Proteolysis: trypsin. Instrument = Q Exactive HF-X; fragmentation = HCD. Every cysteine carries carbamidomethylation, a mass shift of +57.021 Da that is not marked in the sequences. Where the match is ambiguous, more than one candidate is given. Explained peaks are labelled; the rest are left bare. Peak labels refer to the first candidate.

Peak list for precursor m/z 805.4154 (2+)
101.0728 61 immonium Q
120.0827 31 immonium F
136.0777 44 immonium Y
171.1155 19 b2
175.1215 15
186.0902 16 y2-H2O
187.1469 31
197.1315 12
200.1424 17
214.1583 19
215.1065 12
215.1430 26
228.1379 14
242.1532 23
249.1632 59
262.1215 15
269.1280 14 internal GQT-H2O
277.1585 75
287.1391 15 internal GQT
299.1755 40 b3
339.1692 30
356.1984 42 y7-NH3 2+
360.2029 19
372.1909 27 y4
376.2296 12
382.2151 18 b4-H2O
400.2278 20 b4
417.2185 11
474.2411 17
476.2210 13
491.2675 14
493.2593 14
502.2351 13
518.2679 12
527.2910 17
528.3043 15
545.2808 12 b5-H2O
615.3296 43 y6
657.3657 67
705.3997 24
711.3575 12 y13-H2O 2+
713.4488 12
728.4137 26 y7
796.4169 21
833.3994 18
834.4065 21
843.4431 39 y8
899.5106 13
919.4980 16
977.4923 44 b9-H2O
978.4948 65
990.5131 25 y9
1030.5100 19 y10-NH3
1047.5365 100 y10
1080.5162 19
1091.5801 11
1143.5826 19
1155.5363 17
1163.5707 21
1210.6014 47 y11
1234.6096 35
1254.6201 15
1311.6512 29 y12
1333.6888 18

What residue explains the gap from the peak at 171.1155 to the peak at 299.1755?
Subtraction gives 128.0600, which matches the residue mass of glutamine (Q) (128.0586).

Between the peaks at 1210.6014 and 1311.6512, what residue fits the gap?
For a gap of 101.0498, the match is threonine (T), with residue mass 101.0477.

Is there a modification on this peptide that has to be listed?
No, there is none to report.

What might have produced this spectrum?
LGQTYGFDISRPAAN [high, 99%]

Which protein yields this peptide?
Formate acetyltransferase (pflB, A0A2X0QM41, Brochothrix thermosphacta), residues 238 to 252; number of other genes with the same peptide: 1.

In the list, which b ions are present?
b2, b3 and b4.